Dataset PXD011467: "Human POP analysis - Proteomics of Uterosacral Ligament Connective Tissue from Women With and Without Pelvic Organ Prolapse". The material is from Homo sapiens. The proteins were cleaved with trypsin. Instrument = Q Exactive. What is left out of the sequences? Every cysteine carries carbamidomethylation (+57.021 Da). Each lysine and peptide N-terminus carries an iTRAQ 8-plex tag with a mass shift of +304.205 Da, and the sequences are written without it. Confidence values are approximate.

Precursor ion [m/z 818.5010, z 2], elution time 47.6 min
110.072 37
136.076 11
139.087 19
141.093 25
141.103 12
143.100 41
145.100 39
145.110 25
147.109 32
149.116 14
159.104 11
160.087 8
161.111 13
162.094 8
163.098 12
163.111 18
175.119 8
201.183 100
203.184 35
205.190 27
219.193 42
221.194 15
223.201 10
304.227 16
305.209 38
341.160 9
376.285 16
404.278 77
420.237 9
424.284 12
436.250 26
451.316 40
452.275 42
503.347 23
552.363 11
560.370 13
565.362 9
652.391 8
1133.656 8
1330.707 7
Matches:
1. VVGPWIQTK	99%
Molecular formula: C63[13C]14H126N18[15N]2O18
Error: -5.8 ppm
Cleavages seen: 5 of 8
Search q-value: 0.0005
Protein: Alpha-actinin-4 (ACTN4, O43707)
Taxon: Homo sapiens
Cleavage: one end was not made by the enzyme
Residues the ladder does not order: P4-Q7
Peak labels:
tag ion: 305.209
internal GPW: 341.160
a1: 376.285
b1: 404.278
y1: 451.316
b2: 503.347
y2: 552.363
b3: 560.370
y7: 1133.656